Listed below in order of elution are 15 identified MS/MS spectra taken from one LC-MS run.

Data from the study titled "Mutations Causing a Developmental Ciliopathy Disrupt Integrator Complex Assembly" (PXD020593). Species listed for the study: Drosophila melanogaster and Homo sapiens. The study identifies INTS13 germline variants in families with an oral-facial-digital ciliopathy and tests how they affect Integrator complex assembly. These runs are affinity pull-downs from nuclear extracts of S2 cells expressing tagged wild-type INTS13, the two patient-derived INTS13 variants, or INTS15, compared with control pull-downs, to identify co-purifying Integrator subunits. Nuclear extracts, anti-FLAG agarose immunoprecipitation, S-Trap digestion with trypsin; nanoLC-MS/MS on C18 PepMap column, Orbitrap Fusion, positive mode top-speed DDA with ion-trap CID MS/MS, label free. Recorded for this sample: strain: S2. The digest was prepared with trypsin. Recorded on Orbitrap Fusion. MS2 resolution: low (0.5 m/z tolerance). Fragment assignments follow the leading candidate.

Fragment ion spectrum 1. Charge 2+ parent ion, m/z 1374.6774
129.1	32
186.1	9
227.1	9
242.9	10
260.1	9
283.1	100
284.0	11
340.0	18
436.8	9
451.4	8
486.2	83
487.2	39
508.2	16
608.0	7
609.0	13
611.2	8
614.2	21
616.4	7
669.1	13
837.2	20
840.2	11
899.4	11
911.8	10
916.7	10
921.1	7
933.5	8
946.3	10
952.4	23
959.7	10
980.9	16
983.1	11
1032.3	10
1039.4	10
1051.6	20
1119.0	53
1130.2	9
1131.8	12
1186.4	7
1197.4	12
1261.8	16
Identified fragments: 486.2: y4, 1119.0: y23++, 952.4: b10, 614.2: y5, 837.2: b9, 1197.4: b13, 1032.3: b22++ or y21-H2O++, 1039.4: b11, 260.1: y2
Leading candidate: TEPGKPGAVDSSAPAGGNQNNNAKPEIK (confidence 90%)
Molecular formula: C114H186N36O43
Monoisotopic mass: 2747.3474 Da
Matched intensity: 34%

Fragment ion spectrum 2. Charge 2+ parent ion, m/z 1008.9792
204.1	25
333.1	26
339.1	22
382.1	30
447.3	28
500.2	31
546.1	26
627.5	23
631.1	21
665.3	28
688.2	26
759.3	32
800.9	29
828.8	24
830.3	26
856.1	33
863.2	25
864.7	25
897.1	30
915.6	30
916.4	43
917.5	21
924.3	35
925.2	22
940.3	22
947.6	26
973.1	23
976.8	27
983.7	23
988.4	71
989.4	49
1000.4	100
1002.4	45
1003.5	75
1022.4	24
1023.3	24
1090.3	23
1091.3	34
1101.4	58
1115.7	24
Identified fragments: 988.4: y11, 1101.4: y12, 989.4: y11 13C, 916.4: b8, 759.3: y8, 665.3: b6, 447.3: y4, 830.3: y9, 546.1: y5, 688.2: y7, 333.1: y3, 864.7: y17++, 917.5: b8 13C
Leading candidate: STTQC(cam)SNHLSAAAAAVNASR (confidence 99%)
Molecular formula: C79H133N29O31S
Monoisotopic mass: 2015.9443 Da
Matched intensity: 35%

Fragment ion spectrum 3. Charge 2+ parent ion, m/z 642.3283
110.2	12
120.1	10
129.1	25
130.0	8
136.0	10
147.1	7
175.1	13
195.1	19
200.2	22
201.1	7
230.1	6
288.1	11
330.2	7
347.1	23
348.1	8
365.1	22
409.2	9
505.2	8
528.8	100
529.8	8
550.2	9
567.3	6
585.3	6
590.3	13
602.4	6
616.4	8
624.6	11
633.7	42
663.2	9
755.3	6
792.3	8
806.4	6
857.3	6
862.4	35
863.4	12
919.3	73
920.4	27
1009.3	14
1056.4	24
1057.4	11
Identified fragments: 528.8: y9++, 919.3: y8, 633.7: p-H2O++, 862.4: y7, 920.4: y8 13C, 1056.4: y9, 347.1: b3-H2O, 365.1: b3, 200.2: a2, 175.1: y1, 110.2: immonium H, 863.4: y7 13C, 1057.4: y9 13C, 136.0: immonium Y, 409.2: y3, 616.4: b6-NH3, 585.3: y10++, 857.3: b8-H2O
Leading candidate: NIHGPNLEAYR (confidence 99%)
Molecular formula: C56H86N18O17
Monoisotopic mass: 1282.6418 Da
Matched intensity: 68%

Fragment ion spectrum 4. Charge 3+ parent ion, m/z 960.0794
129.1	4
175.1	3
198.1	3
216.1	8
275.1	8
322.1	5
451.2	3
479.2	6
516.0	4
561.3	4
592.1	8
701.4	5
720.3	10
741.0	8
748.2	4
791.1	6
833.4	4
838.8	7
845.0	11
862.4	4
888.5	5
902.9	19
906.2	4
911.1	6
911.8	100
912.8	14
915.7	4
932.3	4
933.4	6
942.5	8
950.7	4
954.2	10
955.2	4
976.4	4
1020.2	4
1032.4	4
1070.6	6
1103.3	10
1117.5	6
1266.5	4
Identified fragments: 911.8: y25-H2O+++ or y25-NH3+++, 845.0: y23+++, 954.2: p-H2O+++, 216.1: b2, 933.4: b8, 862.4: b7, 1266.5: y23++, 175.1: y1, 198.1: b2-H2O
Leading candidate: QSMPC(cam)EEANHTNSPSSTNTEDSVLSR (confidence 90%)
Molecular formula: C112H180N36O49S2
Monoisotopic mass: 2877.2141 Da
Matched intensity: 44%

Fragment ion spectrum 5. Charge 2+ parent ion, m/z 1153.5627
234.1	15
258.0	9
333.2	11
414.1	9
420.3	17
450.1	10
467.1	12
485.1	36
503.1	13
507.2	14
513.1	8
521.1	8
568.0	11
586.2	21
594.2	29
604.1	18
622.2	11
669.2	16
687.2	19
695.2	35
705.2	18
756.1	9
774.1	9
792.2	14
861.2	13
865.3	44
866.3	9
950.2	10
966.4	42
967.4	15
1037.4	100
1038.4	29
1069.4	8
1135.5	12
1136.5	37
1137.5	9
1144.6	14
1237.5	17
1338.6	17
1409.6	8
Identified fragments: 1037.4: y11, 865.3: y9, 966.4: y10, 1136.5: y12, 695.2: y7, 594.2: y6 or a7, 1038.4: y11 13C, 604.1: b7-H2O, 705.2: b8-H2O, 1237.5: y13, 420.3: y4, 1338.6: y14, 234.1: y2, 967.4: y10 13C, 792.2: b9-H2O, 507.2: y5, 1144.6: p-H2O++, 503.1: b6-H2O, 333.2: y3, 622.2: b7, 950.2: b11-H2O, 450.1: b5, 866.3: y9 13C, 1137.5: y12 13C, 258.0: b3-H2O, 521.1: b6, 1069.4: b12, 1409.6: y15
Leading candidate: SSTSSATTSSATTVATGLTSSSVSK (confidence 99%)
Molecular formula: C91H160N26O43
Monoisotopic mass: 2305.1133 Da
Matched intensity: 77%

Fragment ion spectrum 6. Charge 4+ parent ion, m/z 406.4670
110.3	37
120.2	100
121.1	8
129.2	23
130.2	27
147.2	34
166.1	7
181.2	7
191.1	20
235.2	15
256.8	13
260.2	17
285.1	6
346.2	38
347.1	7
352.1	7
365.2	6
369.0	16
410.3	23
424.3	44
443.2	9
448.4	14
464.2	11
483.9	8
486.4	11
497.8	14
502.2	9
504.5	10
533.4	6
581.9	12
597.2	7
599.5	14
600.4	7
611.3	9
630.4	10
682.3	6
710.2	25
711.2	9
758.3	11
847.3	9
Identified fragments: 120.2: immonium F, 424.3: b8-H2O++, 346.2: b3-H2O, 110.3: immonium H, 147.2: y1, 260.2: y2, 448.4: y7++, 497.8: b9-H2O++, 581.9: y10++, 464.2: y4, 758.3: y6, 630.4: y11++, 611.3: y5, 443.2: b4-H2O, 597.2: b6-H2O, 682.3: b12++, 365.2: b7++, 533.4: y9++
Leading candidate: EPHPPGLHFFGFIK (confidence 99%)
Molecular formula: C81H111N19O17
Monoisotopic mass: 1621.8405 Da
Matched intensity: 58%

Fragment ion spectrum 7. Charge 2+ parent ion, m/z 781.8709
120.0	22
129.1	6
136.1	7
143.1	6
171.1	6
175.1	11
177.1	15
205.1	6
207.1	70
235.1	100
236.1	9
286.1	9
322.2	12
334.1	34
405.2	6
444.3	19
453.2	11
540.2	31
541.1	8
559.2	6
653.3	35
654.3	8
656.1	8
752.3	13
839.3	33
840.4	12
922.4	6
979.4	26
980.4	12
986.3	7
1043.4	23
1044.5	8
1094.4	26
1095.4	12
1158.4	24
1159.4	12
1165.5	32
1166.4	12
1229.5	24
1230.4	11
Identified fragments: 235.1: b2, 207.1: a2, 653.3: y5, 334.1: b3, 839.3: y7, 540.2: y4, 1158.4: y10, 1229.5: y11, 1043.4: y9, 120.0: immonium F, 752.3: y6, 322.2: y2, 1159.4: y10 13C, 840.4: y7 13C, 453.2: y3, 175.1: y1, 1230.4: y11 13C, 541.1: y4 13C, 654.3: y5 13C, 1044.5: y9 13C, 986.3: y8, 559.2: b6-H2O, 405.2: b4
Leading candidate: SFVADGM(ox)SVLSMFR (confidence 99%)
Molecular formula: C68H107N17O21S2
Monoisotopic mass: 1561.7269 Da
Matched intensity: 70%

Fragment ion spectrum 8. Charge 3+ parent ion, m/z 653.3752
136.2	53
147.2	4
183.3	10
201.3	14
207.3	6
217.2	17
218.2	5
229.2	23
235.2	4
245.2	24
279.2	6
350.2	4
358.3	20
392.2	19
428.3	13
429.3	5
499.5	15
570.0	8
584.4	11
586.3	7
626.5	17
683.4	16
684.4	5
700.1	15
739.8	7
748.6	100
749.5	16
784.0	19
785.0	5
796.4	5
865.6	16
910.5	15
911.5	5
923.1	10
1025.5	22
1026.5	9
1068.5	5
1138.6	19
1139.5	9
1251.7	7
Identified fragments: 748.6: y13++, 136.2: immonium Y, 229.2: b2, 1025.5: y9, 392.2: b3, 784.0: y14++, 1138.6: y10, 626.5: y11++, 865.6: y15++, 683.4: y6, 499.5: y13+++, 700.1: y12++, 910.5: y8, 201.3: a2 or y2-NH3, 428.3: y4, 584.4: y5, 923.1: y16++, 1139.5: y10 13C, 1026.5: y9 13C, 570.0: y10++, 1251.7: y11, 911.5: y8 13C, 796.4: y7, 684.4: y6 13C, 429.3: y4 13C, 147.2: y1
Leading candidate: LDYAPFLLDNIVRPLAK (confidence 99%)
Molecular formula: C93H148N22O24
Monoisotopic mass: 1957.1037 Da
Matched intensity: 77%

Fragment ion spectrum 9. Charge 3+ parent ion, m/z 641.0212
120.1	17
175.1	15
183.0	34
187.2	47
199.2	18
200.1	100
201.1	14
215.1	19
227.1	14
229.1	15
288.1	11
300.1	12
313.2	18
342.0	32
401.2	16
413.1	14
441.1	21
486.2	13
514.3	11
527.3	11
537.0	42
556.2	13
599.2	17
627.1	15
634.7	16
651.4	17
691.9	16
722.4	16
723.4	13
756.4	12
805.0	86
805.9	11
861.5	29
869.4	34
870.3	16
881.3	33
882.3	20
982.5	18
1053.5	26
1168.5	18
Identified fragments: 200.1: b2, 805.0: y14++, 537.0: y14+++, 183.0: b2-NH3, 869.4: y7, 861.5: y15++, 1053.5: y9, 1168.5: y10, 313.2: b3, 982.5: y8, 120.1: immonium F, 651.4: y5, 691.9: y12++, 870.3: y7 13C, 722.4: y6, 634.7: y11++, 401.2: y3, 175.1: y1, 756.4: y13++, 288.1: y2, 527.3: y9++ or b10++, 514.3: y4
Leading candidate: AQLPEDVDAIFAHIILR (confidence 99%)
Molecular formula: C88H141N23O25
Monoisotopic mass: 1920.0469 Da
Matched intensity: 63%

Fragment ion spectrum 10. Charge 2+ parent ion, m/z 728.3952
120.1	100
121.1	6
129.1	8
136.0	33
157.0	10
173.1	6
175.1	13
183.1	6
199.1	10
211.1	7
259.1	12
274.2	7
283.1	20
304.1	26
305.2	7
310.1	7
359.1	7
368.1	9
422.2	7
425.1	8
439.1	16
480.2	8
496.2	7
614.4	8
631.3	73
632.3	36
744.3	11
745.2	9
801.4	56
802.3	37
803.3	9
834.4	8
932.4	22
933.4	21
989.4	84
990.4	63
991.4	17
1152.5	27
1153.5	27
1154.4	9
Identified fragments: 120.1: immonium F, 989.4: y9, 631.3: y5, 990.4: y9 13C, 801.4: y7, 802.3: y7 13C, 632.3: y5 13C, 136.0: immonium Y, 1152.5: y10, 304.1: b3, 932.4: y8, 439.1: a4, 175.1: y1, 744.3: y6, 157.0: b2, 129.1: a2, 496.2: a5, 274.2: y2
Leading candidate: VGFYGMGLPLFVR (confidence 99%)
Molecular formula: C71H106N16O15S
Monoisotopic mass: 1454.7744 Da
Matched intensity: 73%

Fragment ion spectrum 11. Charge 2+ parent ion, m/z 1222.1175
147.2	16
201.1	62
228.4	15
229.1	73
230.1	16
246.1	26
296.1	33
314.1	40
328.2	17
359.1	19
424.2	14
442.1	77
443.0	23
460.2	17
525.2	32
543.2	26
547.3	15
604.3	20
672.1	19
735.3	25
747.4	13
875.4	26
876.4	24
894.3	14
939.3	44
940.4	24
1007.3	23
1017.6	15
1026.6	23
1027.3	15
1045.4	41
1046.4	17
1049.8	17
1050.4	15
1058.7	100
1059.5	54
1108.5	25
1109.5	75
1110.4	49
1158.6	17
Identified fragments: 1058.7: y20++, 1109.5: y11, 229.1: b2, 201.1: a2, 1110.4: y11 13C, 939.3: y9, 246.1: y2, 735.3: y7, 1108.5: y21++, 940.4: y9 13C, 604.3: y6, 359.1: y3, 328.2: b3, 460.2: y4, 147.2: y1, 547.3: y5, 1017.6: b9
Leading candidate: DIVPSEQTFGFLGLGM(ox)MGSTIVK (confidence 90%); alternatively DIVPSEQTFGFLGLGMM(ox)GSTIVK (confidence 10%)
Molecular formula: C109H175N25O34S2
Monoisotopic mass: 2442.2175 Da
Matched intensity: 51%

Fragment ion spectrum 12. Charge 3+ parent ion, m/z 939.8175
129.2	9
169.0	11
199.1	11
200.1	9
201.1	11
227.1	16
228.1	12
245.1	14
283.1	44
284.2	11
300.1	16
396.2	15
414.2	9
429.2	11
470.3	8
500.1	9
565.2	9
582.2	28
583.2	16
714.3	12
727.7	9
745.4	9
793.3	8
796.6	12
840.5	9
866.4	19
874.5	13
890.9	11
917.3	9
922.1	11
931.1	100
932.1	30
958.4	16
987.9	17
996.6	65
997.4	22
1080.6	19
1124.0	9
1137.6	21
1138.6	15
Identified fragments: 931.1: b15++, 996.6: b16++, 283.1: b5-H2O++, 1137.6: b19++, 866.4: b14++, 1080.6: b18++, 227.1: b2, 245.1: y2, 796.6: b20+++, 922.1: b15-H2O++, 199.1: a2, 840.5: b7, 745.4: b12++, 470.3: b4
Leading candidate: ILKDIEQFYHTTIEEMPANIADLI (confidence 99%)
Molecular formula: C128H201N29O40S
Monoisotopic mass: 2816.4306 Da
Matched intensity: 51%

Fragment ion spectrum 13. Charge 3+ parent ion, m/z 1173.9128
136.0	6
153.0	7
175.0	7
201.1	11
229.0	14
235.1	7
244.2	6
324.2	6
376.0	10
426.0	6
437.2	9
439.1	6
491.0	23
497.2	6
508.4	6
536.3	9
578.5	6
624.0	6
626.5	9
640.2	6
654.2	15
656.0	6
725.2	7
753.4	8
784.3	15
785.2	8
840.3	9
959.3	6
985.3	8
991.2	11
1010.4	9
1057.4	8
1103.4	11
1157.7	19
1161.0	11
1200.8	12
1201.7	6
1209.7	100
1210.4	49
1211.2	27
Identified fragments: 1209.7: y22++, 784.3: y6, 1200.8: y22-H2O++, 1161.0: y21++, 991.2: b17-H2O++ or y18++, 437.2: y3, 840.3: b7, 985.3: b8-H2O, 785.2: y6 13C, 175.0: y1, 235.1: a2, 725.2: b6, 136.0: immonium Y
Leading candidate: VYSPMFDYVPPELVTLFISNTGGHAPSYVYR (confidence 90%)
Molecular formula: C166H239N37O46S
Monoisotopic mass: 3518.7221 Da
Matched intensity: 41%

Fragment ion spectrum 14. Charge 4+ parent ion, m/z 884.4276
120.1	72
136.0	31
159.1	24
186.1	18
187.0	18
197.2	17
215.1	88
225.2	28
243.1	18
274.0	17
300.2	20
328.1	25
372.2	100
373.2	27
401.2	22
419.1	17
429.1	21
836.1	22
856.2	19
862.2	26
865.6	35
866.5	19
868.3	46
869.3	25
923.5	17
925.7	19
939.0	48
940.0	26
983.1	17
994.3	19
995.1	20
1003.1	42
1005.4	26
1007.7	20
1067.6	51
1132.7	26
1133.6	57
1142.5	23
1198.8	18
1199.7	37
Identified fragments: 372.2: y3, 215.1: a2, 120.1: immonium F, 1067.6: y18++, 939.0: y16++, 868.3: y8, 1003.1: y17++, 865.6: y15++, 136.0: immonium Y, 225.2: b2-H2O, 373.2: y3 13C, 1005.4: y9, 869.3: y8 13C, 1142.5: y10, 429.1: b4-H2O, 300.2: b3, 243.1: b2, 1198.8: y20++
Leading candidate: EIGFSAYSVGQMMEQFVEFIVHHPGLNDPQK (confidence 90%)
Molecular formula: C160H236N40O47S2
Monoisotopic mass: 3533.6748 Da
Matched intensity: 59%

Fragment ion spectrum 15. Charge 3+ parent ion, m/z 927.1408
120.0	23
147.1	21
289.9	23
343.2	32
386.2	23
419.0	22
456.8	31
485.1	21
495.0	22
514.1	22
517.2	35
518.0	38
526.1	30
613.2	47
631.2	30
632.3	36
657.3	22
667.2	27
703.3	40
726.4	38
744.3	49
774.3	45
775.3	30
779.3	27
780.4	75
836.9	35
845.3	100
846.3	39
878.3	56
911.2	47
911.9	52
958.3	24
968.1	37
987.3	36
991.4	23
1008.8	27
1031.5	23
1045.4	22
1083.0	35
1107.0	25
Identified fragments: 845.3: y8, 911.9: b17++, 744.3: b7, 774.3: y7, 703.3: y6, 846.3: y8 13C, 518.0: b5, 968.1: b18++, 632.3: y5, 517.2: y4, 631.2: b6, 958.3: y9, 289.9: b3, 419.0: b4, 147.1: y1 or a2
Leading candidate: SSDEVLLIGAGITLYEC(cam)LAAADQLEK (confidence 90%)
Molecular formula: C121H199N29O43S
Monoisotopic mass: 2778.3997 Da
Matched intensity: 42%